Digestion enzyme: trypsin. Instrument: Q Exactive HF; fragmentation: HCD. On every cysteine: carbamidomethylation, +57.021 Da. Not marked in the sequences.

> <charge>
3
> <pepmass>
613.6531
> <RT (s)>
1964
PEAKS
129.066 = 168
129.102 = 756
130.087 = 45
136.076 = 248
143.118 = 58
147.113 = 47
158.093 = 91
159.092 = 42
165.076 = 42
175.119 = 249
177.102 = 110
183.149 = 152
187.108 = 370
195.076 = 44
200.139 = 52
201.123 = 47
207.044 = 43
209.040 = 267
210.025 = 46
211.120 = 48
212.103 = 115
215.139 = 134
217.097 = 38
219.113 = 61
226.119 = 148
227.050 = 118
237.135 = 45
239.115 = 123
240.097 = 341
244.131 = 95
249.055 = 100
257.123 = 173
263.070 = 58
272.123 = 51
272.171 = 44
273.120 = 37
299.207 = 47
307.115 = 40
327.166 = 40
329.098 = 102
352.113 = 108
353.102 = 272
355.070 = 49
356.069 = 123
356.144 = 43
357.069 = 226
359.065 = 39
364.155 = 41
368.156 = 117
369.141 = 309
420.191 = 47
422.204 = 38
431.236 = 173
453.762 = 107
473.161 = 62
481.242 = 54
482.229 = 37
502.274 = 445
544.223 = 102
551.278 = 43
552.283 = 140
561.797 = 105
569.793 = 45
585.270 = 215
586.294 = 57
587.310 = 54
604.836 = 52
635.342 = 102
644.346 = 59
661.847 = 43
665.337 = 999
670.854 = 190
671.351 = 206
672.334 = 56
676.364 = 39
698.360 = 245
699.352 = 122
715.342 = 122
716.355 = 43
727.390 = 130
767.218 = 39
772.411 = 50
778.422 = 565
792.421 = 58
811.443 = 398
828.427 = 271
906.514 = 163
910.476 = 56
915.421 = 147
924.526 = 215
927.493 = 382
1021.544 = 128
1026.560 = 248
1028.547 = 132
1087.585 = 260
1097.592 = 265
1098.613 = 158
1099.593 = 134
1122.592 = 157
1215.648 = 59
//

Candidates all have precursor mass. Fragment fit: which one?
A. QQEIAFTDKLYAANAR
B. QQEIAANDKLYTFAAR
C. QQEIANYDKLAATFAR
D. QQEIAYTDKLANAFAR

Candidate A: QQEIAFTDKLYAANAR. Matched b and y ions per candidate: 13 for A, 5 for B, 5 for C and 5 for D.

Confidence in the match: near certain
Assigned peaks: Imm-Y 136.076; y1-NH3 158.093; y1 175.119; b2-H2O 239.115; b2-NH3 240.097; b2 257.123; b3-H2O 368.156; b3-NH3 369.141; internal YAAN 420.191; y4 431.236; y8 2+ 453.762; b4-H2O 481.242; b4-NH3 482.229; y5 502.274; b5-H2O 552.283; y10 2+ 561.797; y12-H2O 2+ 661.847; y6 665.337; y12 2+ 670.854; y12 2+ M+1 671.351; b6-H2O 699.352; y13 2+ 727.390; y7 778.422; y8 906.514; b8-H2O 915.421; y9 1021.544; y10 1122.592